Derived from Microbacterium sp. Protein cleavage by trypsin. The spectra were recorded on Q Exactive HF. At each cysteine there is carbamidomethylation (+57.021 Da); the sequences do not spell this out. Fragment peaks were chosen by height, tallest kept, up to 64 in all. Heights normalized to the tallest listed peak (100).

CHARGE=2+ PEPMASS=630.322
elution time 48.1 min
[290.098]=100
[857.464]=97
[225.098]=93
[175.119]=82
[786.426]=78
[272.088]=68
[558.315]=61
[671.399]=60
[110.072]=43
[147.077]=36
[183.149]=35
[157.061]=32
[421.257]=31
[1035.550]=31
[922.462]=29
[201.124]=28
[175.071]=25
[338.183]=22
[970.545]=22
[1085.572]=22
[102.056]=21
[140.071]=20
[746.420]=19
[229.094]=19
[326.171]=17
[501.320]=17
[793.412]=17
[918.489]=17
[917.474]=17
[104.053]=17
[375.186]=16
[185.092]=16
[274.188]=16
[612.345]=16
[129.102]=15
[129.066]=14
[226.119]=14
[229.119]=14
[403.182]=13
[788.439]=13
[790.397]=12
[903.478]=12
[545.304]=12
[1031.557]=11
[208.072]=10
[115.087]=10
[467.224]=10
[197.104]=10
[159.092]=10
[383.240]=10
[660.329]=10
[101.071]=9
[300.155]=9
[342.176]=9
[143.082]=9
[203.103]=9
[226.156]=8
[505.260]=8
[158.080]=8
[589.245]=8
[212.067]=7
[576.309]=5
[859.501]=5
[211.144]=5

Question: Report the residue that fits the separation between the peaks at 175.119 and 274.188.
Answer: The step is 99.069; valine (V) has residue mass 99.068 and matches it.

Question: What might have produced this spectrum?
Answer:
1) SSDLADIHFVR, probability 99%

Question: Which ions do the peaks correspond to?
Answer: y1 175.119, y2 274.188, y3 421.257, y4 558.315, y5 671.399, y6 786.426, y7 857.464, y8 970.545, y9 1085.572, b2 175.071, b3 290.098, b4 403.182, b6 589.245, b2-H2O 157.061, b3-H2O 272.088, a2 147.077, a4 375.186, internal DL-CO 201.124, internal DL 229.119, internal DLA 300.155, immonium H 110.072

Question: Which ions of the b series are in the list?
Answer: b2, b3, b4 and b6.

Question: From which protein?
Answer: UTP--glucose-1-phosphate uridylyltransferase GalU (galU, A0ACD4B3M8, Microbacterium maritypicum), residues 94 to 104; the same sequence is also encoded elsewhere (other genes: 1).

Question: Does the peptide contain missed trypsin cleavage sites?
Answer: It has none.